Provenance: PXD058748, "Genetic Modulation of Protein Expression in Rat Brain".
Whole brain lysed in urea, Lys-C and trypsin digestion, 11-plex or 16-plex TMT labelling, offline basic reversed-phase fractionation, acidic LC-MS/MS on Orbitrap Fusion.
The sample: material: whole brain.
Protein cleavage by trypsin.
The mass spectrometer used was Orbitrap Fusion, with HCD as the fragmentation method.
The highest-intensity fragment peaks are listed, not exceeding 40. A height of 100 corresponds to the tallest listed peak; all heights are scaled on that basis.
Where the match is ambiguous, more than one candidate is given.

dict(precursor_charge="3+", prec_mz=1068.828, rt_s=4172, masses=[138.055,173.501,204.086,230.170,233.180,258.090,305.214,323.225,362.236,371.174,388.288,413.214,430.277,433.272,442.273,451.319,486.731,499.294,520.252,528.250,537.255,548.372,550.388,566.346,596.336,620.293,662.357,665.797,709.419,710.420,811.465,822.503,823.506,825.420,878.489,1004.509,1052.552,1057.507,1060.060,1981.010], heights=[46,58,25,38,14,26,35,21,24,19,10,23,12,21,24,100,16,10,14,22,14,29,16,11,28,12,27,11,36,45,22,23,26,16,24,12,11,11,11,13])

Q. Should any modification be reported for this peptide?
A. The answer is yes: a TMTpro tag on the N-terminus, oxidation on M5, carbamidomethylation on C8, carbamidomethylation on C13, carbamidomethylation on C19 and a TMTpro tag on K21.

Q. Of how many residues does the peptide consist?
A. It has 21 residues.

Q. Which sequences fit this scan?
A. [TMTpro]-HGYYM[Oxidation]TPC[Carbamidomethyl]ILTNC[Carbamidomethyl]TDDMTC[Carbamidomethyl]VK[TMTpro]
Certainty: secure

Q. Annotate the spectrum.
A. 451.319 is y1, 550.388 is y2, 710.420 is y3, 811.465 is y4, 442.273 is b1, 499.294 is b2, 662.357 is b3, 825.420 is b4, 413.214 is b4++, 486.731 is b5++, 537.255 is b6++, 665.797 is b8++, 528.250 is b6-H2O++, 371.174 is internal-PC[Carbamidomethyl]I, 305.214 is intact tag
Looks chimeric with: [TMTpro]-GAYLLMESSPSQDK[TMTpro], 2+, precursor 1067.57. Ions: 433.272 is b2, 566.346 is y2, 596.336 is b3, 709.419 is b4, 822.503 is b5, 878.489 is y5, 1052.552 is y7